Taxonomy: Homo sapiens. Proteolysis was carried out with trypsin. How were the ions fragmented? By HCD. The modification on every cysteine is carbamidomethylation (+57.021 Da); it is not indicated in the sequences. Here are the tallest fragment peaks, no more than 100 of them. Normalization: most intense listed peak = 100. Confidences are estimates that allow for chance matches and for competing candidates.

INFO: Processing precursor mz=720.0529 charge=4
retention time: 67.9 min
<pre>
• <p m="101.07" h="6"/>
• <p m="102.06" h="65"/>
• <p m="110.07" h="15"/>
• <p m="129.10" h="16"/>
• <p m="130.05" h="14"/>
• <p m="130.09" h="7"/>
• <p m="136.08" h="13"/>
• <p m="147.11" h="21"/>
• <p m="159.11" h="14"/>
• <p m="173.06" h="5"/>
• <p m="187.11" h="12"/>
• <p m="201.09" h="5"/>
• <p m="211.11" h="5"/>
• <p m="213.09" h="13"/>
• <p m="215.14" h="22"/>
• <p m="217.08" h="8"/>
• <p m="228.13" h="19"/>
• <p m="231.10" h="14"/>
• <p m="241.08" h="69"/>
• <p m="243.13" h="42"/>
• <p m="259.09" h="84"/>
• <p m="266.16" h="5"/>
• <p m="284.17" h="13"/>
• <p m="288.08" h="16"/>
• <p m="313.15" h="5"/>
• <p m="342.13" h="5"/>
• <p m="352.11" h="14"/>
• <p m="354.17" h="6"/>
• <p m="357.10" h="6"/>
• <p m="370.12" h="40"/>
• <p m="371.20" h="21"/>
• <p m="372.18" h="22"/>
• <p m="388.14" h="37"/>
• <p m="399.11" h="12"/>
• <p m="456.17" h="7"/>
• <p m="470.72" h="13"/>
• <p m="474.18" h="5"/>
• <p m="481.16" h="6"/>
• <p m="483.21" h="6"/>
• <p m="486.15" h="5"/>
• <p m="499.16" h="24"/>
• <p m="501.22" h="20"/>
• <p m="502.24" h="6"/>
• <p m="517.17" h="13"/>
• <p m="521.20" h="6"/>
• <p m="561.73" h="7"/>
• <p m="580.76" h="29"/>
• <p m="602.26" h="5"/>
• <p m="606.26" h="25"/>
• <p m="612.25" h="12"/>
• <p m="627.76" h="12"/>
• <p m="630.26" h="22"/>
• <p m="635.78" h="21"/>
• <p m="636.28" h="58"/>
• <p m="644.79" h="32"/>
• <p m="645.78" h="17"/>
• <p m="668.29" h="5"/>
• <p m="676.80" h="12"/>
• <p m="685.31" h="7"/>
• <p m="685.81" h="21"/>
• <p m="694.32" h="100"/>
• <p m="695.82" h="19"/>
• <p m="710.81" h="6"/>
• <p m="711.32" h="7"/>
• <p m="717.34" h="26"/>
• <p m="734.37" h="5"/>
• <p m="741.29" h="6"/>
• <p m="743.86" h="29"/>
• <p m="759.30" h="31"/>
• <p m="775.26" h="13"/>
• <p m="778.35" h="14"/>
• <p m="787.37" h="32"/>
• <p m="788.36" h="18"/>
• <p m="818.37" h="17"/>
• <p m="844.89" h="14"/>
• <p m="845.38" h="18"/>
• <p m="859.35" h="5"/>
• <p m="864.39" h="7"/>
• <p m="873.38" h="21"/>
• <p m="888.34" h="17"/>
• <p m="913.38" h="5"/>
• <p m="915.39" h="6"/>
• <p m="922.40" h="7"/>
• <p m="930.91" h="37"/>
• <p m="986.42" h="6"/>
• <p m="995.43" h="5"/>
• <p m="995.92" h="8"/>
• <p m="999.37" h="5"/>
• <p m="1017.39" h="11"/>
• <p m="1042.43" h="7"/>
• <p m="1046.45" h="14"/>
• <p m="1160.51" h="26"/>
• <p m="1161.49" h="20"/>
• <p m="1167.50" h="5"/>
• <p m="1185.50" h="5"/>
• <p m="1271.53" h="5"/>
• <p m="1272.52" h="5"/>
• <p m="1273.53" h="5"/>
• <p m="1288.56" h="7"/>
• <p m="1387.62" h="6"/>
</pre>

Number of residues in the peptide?
25 residues.

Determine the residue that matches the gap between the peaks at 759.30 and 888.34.
The gap equals 129.04 and corresponds to glutamate (E), which has a residue mass of 129.04.

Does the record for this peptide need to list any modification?
Yes. What should be reported: deamidation on N9.

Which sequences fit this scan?
IEEEEEEEN[Deamidated]GDSVVQNNNTSQMSHK - 0.99

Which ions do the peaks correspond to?
* 101.07 = imm. Q
* 102.06 = imm. E
* 110.07 = imm. H
* 129.10 = y(1)-18
* 130.09 = y(1)-17
* 147.11 = y(1)
* 159.11 = internal SV-28
* 173.06 = internal N[Deamidated]G
* 187.11 = internal SV
* 215.14 = a(2)
* 228.13 = internal VQ
* 231.10 = internal EE-28
* 241.08 = internal EE-18
* 243.13 = b(2)
* 259.09 = internal EE
* 266.16 = y(2)-18
* 284.17 = y(2)
* 288.08 = internal N[Deamidated]GD
* 354.17 = b(3)-18
* 370.12 = internal EEE-18
* 371.20 = y(3)
* 372.18 = b(3)
* 388.14 = internal EEE
* 483.21 = b(4)-18
* 501.22 = b(4)
* 502.24 = y(4)
* 517.17 = internal EEEE
* 580.76 = y(10)^2
* 602.26 = a(5)
* 612.25 = b(5)-18
* 630.26 = b(5)
* 635.78 = y(11)-18^2
* 636.28 = y(11)-17^2
* 644.79 = y(11)^2
* 685.31 = y(12)-18^2
* 685.81 = y(12)-17^2
* 694.32 = y(12)^2
* 717.34 = y(6)
* 741.29 = b(6)-18
* 743.86 = y(13)^2
* 759.30 = b(6)
* 787.37 = y(14)^2
* 818.37 = y(7)
* 844.89 = y(15)^2
* 864.39 = y(16)-18^2
* 873.38 = y(16)^2
* 888.34 = b(7)
* 915.39 = y(8)-17
* 922.40 = y(17)-17^2
* 930.91 = y(17)^2
* 986.42 = y(18)-18^2
* 995.43 = y(18)^2
* 999.37 = b(8)-18
* 1017.39 = b(8)
* 1046.45 = y(9)
* 1160.51 = y(10)
* 1271.53 = y(11)-17
* 1288.56 = y(11)
* 1387.62 = y(12)